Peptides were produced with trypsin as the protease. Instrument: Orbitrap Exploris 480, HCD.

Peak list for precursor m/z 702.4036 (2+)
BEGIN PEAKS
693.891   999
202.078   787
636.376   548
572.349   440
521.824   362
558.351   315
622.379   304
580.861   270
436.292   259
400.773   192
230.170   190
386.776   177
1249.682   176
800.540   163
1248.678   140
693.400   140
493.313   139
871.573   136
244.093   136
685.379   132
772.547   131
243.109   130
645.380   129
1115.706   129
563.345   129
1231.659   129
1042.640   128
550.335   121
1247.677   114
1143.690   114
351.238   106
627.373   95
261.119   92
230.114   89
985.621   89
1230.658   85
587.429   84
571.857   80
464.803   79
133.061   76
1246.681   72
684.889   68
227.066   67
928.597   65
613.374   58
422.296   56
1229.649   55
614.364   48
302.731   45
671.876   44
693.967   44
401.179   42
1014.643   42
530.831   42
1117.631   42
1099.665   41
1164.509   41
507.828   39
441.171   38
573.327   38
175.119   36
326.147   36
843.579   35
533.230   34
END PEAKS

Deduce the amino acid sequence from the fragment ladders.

The precursor is at m/z 702.4036, its charge is 2+, and its neutral mass is 1402.793 Da.

The y series goes from the C-terminus, and its starting value is water plus a proton (19.018):
y1 133.061: +114.043 = N
y2 261.119: +128.058 = Q
y? 533.230: +272.111 = a gap, left open
From the final y ion to the full peptide (MH+): 870.57 = a gap, left open

b series, N-terminal residue first, counted from a proton (1.007):
b1 587.429: +586.422 = K(+229.16) with the terminal +229.16
b3 800.540: +213.111 = possibly G + R, or N + V (order not shown)
b4 871.573: +71.033 = A
b5 928.597: +57.024 = G
b6 985.621: +57.024 = G
b7 1042.640: +57.019 = G
b8 1143.690: +101.050 = T
Gap from the last b ion to MH+ - H2O: 242.10 = possibly N + Q (order not shown)

Reading, N- to C-terminus: [TMT6plex]-K[TMT6plex]<213.111>AGGGTQN (unresolved stretches are given as masses).

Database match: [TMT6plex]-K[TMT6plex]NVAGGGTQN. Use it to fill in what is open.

Gap 213.111 -> NV (213.111)
Calculated mass 1402.793 Da; observed 1402.793 Da.

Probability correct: 0.99
Ions assigned:
133.06 → y1
230.11 → int TQ
230.17 → whole tag
243.11 → y2-H2O
244.09 → y2-NH3
261.12 → y2
401.18 → y4-H2O
464.80 → b5 2+
493.31 → b6 2+
521.82 → b7 2+
533.23 → y6
563.35 → b8-H2O 2+
572.35 → b8 2+
587.43 → b1
627.37 → b9-H2O 2+
636.38 → b9 2+
693.40 → prec-H2O 2+
693.89 → prec-NH3 2+
772.55 → a3
800.54 → b3
843.58 → a4
871.57 → b4
928.60 → b5
985.62 → b6
1014.64 → a7
1042.64 → b7
1143.69 → b8